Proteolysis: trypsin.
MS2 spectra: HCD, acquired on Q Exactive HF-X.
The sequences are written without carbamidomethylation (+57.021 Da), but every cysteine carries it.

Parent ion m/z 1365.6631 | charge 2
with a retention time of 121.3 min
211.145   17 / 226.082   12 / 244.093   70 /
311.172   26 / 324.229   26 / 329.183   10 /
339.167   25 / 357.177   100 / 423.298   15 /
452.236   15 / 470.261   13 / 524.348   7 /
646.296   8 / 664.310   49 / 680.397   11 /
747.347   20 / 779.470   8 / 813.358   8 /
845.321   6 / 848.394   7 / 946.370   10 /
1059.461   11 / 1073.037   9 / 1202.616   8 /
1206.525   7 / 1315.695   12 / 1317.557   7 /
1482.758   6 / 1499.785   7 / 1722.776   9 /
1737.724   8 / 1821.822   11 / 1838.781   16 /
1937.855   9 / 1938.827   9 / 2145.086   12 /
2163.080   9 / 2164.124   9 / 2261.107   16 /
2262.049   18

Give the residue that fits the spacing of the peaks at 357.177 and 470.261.
A difference of 113.084 is observed; it matches leucine or isoleucine (L/I), residue mass 113.084.

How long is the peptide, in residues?
It has 24 residues.

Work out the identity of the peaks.
- int IP, 211.145
- b2-H2O+, 226.082
- b2+, 244.093
- int IIP, 324.229
- a3+, 329.183
- b3-H2O+, 339.167
- b3+, 357.177
- int PLLV, 423.298
- y4+, 452.236
- b4+, 470.261
- int PLLVT, 524.348
- y6-H2O+, 646.296
- y6+, 664.310
- b6+, 680.397
- y7-H3PO4+, 747.347
- y7+, 845.321
- y8-H3PO4+, 848.394
- y8+, 946.370
- y9+, 1059.461
- y10+, 1206.525
- y11-NH3+, 1317.557
- y15+, 1737.724
- y16+, 1838.781
- y17+, 1937.855
- y20-H3PO4+, 2163.080
- b20-H2O+, 2261.107
- b20-NH3+, 2262.049

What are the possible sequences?
ENIIPLLVTSNSDQFLTT[Phospho]PDGDEK[Label:2H(4)], 99%

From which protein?
Transmembrane anterior posterior transformation protein 1 homolog (TAPT1, Q6NXT6), residues 512 to 535.

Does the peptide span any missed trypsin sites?
Zero missed sites.